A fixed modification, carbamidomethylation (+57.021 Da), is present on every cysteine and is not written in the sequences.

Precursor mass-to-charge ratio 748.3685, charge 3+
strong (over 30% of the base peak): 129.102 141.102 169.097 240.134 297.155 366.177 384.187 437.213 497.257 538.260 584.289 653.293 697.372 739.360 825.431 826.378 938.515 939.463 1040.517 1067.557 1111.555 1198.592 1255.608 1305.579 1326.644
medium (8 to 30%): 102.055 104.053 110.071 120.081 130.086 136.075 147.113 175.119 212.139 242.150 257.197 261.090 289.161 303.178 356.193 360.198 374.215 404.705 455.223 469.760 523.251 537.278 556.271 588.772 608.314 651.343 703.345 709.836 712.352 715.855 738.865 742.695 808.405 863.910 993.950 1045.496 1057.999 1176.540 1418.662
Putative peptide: KKMEGDLNEMEIQLSHANR
Match confidence: very high
PTMs: none | Elemental formula: C92H155N29O32S2 | Calculated mass: 2242.0834 Da | Mass error: +0.1 ppm | Bond coverage: 13 of 18 | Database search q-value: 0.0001
Explained peaks:
102.055: imm. E
104.053: imm. M
110.071: imm. H
129.102: b2++
175.119: y1+
242.150: IQ internal
257.197: b2+
261.090: ME internal
289.161: y2+
360.198: y3+
404.705: y7-NH3++
469.760: y8++
497.257: y4+
523.251: b9++
584.289: y5+
588.772: b10++
653.293: b11++
697.372: y6+
709.836: b12++
742.695: precursor-NH3+++
808.405: y7-NH3+
825.431: y7+
863.910: y15++
938.515: y8+
993.950: y17++
1045.496: b9+
1057.999: y18++
1067.557: y9+
1176.540: b10+
1198.592: y10+
1305.579: b11+
1418.662: b12+

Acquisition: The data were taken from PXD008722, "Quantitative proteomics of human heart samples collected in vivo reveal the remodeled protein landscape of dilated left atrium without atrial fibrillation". Sample source (organism): Homo sapiens. Digestion enzyme: trypsin. Tandem mass spectra were obtained on Q Exactive by means of HCD fragmentation.